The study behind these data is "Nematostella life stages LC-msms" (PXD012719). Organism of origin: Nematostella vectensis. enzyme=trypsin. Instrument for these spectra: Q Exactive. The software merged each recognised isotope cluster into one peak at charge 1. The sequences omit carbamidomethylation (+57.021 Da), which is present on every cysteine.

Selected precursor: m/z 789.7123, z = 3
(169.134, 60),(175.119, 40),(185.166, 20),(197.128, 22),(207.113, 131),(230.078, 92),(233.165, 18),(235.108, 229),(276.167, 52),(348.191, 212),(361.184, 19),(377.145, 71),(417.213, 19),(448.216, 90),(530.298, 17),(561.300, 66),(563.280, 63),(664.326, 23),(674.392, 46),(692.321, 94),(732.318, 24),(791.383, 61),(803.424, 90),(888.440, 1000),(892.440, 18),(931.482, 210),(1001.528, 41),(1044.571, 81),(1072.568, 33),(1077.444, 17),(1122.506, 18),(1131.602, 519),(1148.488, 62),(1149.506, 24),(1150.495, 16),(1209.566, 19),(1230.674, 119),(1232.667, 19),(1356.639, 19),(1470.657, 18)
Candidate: VDGDTMIVMDAFALPVEGTETR
Probability: 99%
Competing matches: -
Mods: none | Mass error: +0.7 ppm | Backbone bonds with an ion: 11 of 21 | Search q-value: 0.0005 | Source protein: COP9 signalosome complex subunit 5 (NEMVEDRAFT_v1g182399, A7RVE8) | Protein positions: 82-103 | Measured neutral mass: 2366.115 Da
Marked peaks:
mz,ion
175.12,y1
276.17,y2
563.28,y5
692.32,y6
791.38,y7
888.44,y8
1001.53,y9
1072.57,y10
732.32,b7
1077.44,b10
1148.49,b11